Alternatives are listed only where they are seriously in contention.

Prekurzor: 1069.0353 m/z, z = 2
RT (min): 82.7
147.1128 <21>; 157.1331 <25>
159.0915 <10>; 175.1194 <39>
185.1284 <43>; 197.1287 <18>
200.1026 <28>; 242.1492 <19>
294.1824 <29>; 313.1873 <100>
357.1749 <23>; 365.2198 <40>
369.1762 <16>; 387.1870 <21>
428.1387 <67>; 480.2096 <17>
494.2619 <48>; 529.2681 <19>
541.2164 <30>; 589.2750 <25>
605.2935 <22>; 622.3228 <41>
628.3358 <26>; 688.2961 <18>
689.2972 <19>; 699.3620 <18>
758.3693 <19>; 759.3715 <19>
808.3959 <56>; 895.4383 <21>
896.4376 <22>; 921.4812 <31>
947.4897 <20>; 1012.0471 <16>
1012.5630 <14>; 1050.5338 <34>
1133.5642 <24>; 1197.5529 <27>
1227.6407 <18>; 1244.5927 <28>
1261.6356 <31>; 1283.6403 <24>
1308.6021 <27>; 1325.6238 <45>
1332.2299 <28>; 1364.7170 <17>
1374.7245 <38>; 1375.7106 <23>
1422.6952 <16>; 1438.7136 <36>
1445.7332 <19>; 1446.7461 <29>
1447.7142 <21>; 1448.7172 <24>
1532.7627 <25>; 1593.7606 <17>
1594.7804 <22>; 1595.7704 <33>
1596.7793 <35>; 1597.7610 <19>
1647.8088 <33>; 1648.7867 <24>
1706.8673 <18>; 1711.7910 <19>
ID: LAQLDSAIQM[+15.9949]ELWQEAFK (prob. 0.99)
PTMs: oxidation on M10; Share of listed intensity explained: 50%; Cleavages seen: 16 of 17; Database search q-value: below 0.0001; Order not shown by the fragments: L1-A2
Assigned peaks: 147.11 y1; 157.13 a2; 159.09 imm. W; 185.13 b2; 200.10 int AQ; 242.15 int QL; 294.18 y2; 313.19 b3; 357.17 int QLD; 365.22 y3; 387.19 int LDSA; 494.26 y4; 605.29 y5-17; 622.32 y5; 628.34 b6; 699.36 b7; 808.40 y6; 921.48 y7; 1050.53 y8; 1133.56 y9-64; 1197.55 y9; 1308.60 y10-17; 1325.62 y10; 1438.71 y11; 1596.78 y13; 1647.81 y14-64; 1711.79 y14

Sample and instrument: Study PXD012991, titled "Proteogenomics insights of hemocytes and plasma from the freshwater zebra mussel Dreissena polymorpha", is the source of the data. The biological source of the sample is Dreissena polymorpha. The enzyme used for digestion was trypsin. Instrument: Q Exactive.